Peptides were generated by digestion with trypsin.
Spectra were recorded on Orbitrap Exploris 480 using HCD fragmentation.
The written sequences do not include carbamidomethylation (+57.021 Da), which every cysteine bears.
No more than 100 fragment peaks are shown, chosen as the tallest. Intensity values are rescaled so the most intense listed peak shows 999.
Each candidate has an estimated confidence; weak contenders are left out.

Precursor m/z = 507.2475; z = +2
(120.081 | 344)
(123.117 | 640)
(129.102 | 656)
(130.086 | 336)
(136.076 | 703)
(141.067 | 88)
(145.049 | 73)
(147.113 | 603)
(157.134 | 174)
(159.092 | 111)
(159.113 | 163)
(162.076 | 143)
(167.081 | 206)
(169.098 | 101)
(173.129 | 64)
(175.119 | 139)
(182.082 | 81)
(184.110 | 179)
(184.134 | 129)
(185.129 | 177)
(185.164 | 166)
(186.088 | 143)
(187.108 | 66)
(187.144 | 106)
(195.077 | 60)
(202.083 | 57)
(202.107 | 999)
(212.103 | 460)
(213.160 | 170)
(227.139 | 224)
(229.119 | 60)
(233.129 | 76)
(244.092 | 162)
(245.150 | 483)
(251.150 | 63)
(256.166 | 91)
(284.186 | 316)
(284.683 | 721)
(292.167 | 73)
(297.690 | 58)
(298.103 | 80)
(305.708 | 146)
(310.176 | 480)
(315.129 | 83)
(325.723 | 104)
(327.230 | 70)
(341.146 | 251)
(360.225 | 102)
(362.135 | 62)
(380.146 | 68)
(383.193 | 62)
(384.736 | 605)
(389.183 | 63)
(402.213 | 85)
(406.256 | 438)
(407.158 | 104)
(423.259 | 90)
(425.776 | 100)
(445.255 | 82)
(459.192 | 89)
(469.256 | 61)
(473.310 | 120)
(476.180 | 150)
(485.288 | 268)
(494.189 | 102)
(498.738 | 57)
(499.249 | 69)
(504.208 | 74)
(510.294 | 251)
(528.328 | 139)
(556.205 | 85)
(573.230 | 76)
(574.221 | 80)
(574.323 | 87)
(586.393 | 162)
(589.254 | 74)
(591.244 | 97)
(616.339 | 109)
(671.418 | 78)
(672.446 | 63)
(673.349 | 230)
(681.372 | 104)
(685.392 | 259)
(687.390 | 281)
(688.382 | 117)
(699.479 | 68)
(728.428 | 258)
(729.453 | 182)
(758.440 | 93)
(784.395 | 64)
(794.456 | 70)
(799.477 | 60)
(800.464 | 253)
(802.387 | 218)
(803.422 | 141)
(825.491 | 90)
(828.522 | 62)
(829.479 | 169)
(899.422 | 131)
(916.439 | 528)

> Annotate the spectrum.
147.113 y1+ +K, 310.176 y2+ +Y, 423.259 y3+ +I, 510.294 y4+ +S, 673.349 y5+ +Y, 802.387 y6+ +E, 916.439 y7+ +N, 212.103 b2+ +PN, 341.146 b3+ +E, 504.208 b4+ +Y, 591.244 b5+ +S, 129.102 y1-H2O+, 130.086 y1-NH3+, 292.167 y2-H2O+, 784.395 y6-H2O+, 899.422 y7-NH3+, 195.077 b2-NH3+, 573.230 b5-H2O+, 184.110 a2+, 498.738 parent-NH3++, 362.135 int(EYS-H2O), 380.146 int(EYS), 407.158 int(NEY), 494.189 int(NEYS), 136.076 imm Y

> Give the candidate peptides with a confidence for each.
#1 PNEYSIYK (prob. 0.90)

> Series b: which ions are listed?
b2, b3, b4 and b5.

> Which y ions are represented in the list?
y1, y2, y3, y4, y5, y6 and y7.

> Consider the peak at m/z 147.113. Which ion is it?
You are looking at y1+ at m/z 147.113, which corresponds to the last residue (K), charge 1+.

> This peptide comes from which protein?
D-alanyl-D-alanine carboxypeptidase DacA (dacA, P0AEB4, Escherichia coli), residues 206 to 213.